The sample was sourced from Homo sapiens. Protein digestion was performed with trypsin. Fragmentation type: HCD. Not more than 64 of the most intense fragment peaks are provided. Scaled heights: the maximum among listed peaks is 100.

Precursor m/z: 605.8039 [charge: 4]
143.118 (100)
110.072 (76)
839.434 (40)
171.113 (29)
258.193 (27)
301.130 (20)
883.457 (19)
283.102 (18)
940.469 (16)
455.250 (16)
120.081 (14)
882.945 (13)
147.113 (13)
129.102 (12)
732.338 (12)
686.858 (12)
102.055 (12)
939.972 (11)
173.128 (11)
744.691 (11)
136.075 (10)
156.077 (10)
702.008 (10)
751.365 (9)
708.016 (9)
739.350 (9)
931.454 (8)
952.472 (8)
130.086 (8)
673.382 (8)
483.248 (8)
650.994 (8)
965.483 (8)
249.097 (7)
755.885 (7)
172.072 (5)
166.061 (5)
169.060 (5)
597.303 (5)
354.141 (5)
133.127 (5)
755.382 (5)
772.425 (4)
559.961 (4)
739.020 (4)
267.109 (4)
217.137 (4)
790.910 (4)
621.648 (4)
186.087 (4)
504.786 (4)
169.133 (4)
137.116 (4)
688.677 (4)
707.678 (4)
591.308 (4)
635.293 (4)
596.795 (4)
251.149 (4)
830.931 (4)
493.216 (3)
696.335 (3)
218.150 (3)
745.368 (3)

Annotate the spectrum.
147.113 y1, 218.150 y2, 591.308 y6, 686.858 y13 2+, 755.382 y14 2+, 790.910 y15 2+, 839.434 y16 2+, 559.961 y16 3+, 882.945 y17 2+, 939.972 y18 2+, 688.677 y20 3+, 707.678 y21 3+, 171.113 b2, 129.102 y1-H2O, 130.086 y1-NH3, 931.454 y9-H2O, 830.931 y16-NH3 2+, 143.118 a2, 172.072 internal GN, 186.087 internal NA, 251.149 internal HL, 102.055 imm E, 110.072 imm H, 708.016 y21 3+ M+1, 755.885 y14 2+ M+1, 940.469 y18 2+ M+1

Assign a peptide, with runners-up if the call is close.
* GLEGNANSPAHLRGPEQTSGQTAK [0.99]

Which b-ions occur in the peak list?
b2.